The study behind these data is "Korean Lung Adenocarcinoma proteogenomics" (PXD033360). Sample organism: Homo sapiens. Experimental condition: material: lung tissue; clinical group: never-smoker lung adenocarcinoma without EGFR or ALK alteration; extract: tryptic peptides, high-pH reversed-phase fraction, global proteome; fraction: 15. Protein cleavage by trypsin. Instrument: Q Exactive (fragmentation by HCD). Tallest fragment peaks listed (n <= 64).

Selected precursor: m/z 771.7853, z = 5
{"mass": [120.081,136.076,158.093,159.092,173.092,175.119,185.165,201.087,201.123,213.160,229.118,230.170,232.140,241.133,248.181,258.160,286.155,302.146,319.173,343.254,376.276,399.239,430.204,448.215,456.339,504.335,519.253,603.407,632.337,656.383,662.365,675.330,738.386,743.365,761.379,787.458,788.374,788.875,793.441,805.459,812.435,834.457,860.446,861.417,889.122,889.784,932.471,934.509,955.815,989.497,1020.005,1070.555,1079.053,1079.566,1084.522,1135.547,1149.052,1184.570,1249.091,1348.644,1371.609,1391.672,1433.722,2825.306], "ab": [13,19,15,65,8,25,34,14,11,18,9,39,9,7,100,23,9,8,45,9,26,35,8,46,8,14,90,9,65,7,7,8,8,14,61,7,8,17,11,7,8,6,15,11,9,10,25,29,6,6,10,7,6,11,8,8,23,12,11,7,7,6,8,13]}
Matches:
1) (+229.16)-LVWVPSELHGFEAAALRDEGEEEAEVELAESGR picked at isotope +1, probability 0.20
2) (+229.16)-LVWVPSELHGFEAAALR(+0.98)DEGEEEAEVELAESGR, probability 0.15
Assigned peaks (best match):
120.08  immonium F
158.09  y1-NH3
159.09  immonium W
173.09  int. EA-CO
175.12  y1
201.09  int. EA
201.12  int. EV-CO
229.12  int. EV
230.17  tag ion
232.14  y2
258.16  int. VW-CO
286.16  int. VW
302.15  y3-NH3
319.17  y3
343.25  b1
430.20  y4-H2O
448.22  y4
519.25  y5
632.34  y6
743.37  y7-H2O
761.38  y7
812.44  b12++
860.45  y8
889.12  b22+++
955.82  b24+++
989.50  y9